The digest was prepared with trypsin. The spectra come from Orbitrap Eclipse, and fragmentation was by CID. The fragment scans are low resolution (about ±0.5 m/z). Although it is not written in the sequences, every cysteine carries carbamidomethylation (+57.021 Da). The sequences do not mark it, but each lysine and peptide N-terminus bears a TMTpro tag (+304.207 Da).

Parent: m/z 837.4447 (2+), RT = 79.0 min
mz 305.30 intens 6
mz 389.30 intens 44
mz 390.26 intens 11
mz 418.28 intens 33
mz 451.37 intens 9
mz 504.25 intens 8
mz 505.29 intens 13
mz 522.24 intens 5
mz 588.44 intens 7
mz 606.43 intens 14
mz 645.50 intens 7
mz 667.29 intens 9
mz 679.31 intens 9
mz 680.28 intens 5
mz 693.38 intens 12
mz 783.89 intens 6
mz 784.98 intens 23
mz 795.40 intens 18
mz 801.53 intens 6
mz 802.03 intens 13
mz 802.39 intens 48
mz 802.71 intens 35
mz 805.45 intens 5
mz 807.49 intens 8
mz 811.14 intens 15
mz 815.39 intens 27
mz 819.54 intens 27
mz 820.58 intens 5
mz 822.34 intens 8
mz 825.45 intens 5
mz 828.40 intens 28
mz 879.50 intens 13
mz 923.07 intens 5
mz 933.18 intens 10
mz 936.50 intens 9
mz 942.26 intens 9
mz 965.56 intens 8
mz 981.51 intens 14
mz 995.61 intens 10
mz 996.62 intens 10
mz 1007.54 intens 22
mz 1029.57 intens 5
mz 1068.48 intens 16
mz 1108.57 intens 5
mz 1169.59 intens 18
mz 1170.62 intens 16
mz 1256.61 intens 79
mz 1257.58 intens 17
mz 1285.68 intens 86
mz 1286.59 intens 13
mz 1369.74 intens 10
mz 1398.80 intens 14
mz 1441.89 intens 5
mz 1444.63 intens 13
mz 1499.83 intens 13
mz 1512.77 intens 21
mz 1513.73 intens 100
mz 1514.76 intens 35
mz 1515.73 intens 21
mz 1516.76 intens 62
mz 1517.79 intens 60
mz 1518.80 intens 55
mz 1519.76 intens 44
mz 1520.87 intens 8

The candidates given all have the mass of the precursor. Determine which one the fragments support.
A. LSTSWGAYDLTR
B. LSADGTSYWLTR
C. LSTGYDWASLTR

Which one? A, LSTSWGAYDLTR.

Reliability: 0.99
Peak labels: 1285.68 b9; 1256.61 y11; 389.30 y3; 418.28 b1; 828.40 p-H2O^2; 1007.54 b7; 1169.59 y10; 795.40 y7; 1257.58 y11+i; 1170.62 b8; 1068.48 y9; 981.51 y8; 606.43 b3; 1398.80 b10; 879.50 b5; 505.29 b2; 1499.83 b11; 1286.59 b9+i; 693.38 b4; 667.29 y5; 936.50 b6; 504.25 y4; 588.44 b3-H2O